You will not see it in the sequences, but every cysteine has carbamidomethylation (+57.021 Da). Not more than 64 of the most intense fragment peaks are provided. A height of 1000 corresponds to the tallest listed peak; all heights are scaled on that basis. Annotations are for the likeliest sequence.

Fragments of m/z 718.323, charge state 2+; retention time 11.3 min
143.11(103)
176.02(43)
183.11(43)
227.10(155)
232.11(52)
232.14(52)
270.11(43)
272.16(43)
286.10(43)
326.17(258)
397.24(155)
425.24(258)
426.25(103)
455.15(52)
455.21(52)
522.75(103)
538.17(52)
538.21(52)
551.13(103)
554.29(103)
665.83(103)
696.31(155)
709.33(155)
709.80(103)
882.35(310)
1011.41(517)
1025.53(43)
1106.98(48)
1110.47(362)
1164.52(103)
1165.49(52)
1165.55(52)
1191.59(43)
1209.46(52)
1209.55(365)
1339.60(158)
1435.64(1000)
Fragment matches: y_2 (232.14), y_8 (882.35), y_9 (1011.41), y_10 (1110.47), y_11 (1209.55), b_2 (227.10), b_3 (326.17), b_4 (425.24), a_4 (397.24), precursor-H2O++ (709.33), precursor-NH3++ (709.80), precursor (1435.64)
First choice: PEVVESTMSEDGR - 0.90
PTMs: none; Elemental formula: C57H94N16O25S; Monoisotopic mass: 1434.6297 Da; Cleavages seen: 5 of 12; Order taken from the database: P1-E2, S6-D11, G12-R13

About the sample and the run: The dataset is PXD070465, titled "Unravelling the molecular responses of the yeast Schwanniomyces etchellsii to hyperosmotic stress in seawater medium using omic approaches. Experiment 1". Conditions of this sample: organism: Schwanniomyces etchellsii; strain: CECT 11406; material: yeast cells. Protein digestion was performed with trypsin. Note that the instrument was TripleTOF 6600+.